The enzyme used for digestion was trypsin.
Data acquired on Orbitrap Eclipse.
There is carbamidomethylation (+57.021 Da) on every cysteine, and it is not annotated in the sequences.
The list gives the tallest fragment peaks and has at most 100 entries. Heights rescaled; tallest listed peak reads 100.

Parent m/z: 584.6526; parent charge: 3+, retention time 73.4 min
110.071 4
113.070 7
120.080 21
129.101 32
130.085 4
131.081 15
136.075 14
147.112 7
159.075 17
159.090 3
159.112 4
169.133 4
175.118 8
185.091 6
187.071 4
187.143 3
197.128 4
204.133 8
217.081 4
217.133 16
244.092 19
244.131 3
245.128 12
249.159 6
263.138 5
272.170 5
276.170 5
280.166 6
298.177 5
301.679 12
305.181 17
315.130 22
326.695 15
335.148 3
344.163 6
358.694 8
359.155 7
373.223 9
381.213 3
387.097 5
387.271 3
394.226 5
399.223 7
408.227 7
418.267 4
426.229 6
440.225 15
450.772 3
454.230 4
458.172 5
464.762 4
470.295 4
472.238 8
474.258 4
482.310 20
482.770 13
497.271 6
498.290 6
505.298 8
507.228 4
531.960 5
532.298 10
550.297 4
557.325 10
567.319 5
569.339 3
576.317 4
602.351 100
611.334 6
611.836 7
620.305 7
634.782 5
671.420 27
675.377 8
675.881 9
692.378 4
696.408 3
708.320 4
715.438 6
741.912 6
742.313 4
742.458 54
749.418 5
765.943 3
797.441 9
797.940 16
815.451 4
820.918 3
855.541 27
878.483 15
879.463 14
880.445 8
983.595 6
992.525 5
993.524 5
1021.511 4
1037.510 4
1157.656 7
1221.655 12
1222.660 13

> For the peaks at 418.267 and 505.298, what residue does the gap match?
Gap 87.031: serine (S), residue mass 87.032.

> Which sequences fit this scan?
GTPFKPVM(ox)YIPSITGK
Confidence: very high

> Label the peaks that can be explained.
120.080 is F immonium; 129.101 is y_1-H2O; 130.085 is y_1-NH3; 131.081 is a_2; 136.075 is Y immonium; 147.112 is y_1; 159.075 is b_2; 204.133 is y_2; 280.166 is int(IPS-H2O); 298.177 is int(IPS); 301.679 is y_6²⁺; 305.181 is y_3; 344.163 is int(PVM(ox)); 373.223 is int(PFK); 399.223 is int(PSIT); 418.267 is y_4; 505.298 is y_5; 507.228 is int(PVM(ox)Y); 531.960 is y_14³⁺; 602.351 is y_6; 611.334 is y_11²⁺; 611.836 is y_11²⁺ M+1; 675.377 is y_12²⁺; 675.881 is y_12²⁺ M+1; 715.438 is y_7; 797.441 is y_14²⁺; 797.940 is y_14²⁺ M+1; 1037.510 is b_9; 1157.656 is y_11-CH4SO; 1221.655 is y_11; 1222.660 is y_11 M+1